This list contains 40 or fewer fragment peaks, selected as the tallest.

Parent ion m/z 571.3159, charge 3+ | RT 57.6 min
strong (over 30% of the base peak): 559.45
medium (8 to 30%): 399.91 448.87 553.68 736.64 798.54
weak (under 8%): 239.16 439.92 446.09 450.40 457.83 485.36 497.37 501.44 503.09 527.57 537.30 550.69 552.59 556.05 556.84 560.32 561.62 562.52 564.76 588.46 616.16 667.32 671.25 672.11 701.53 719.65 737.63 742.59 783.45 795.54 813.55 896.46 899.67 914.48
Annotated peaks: y5 (588.46), y7 (798.54), y7^2 (399.91), y8^2 (450.40), b8 (914.48), b8^2 (457.83), b8-H2O (896.46), b8-H2O^2 (448.87), b10-H2O^2 (553.68)
Interpretation: EVYHGVQTPISILQK
Assignment confidence: high, 99%
Modified residues: none
Elemental formula: C78H126N20O23
Calculated mass: 1710.9305 Da
Intensity explained: 27%
Backbone bonds with an ion: 3 of 14
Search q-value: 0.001
Precursor neutral mass: 1710.926 Da
Order taken from the database: E1-Q7, P9-I10, S11-K15

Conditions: The sample is from Bacteroides thetaiotaomicron. Bacteroides thetaiotaomicron strain 3731 was grown on seaweed-derived carrageenan or galactose as the sole carbon source, in triplicate. Soluble, secreted and membrane proteomes were enriched and analysed by LC-MS/MS to find proteins used in seaweed polysaccharide degradation. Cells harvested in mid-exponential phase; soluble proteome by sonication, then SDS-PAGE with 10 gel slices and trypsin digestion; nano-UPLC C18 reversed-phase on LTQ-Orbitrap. Sample details: strain: 3731. Proteins were cut into peptides with trypsin. Spectra were acquired by CID fragmentation; the instrument was LTQ Orbitrap Classic. Expect fragment mass errors of up to 0.5 m/z.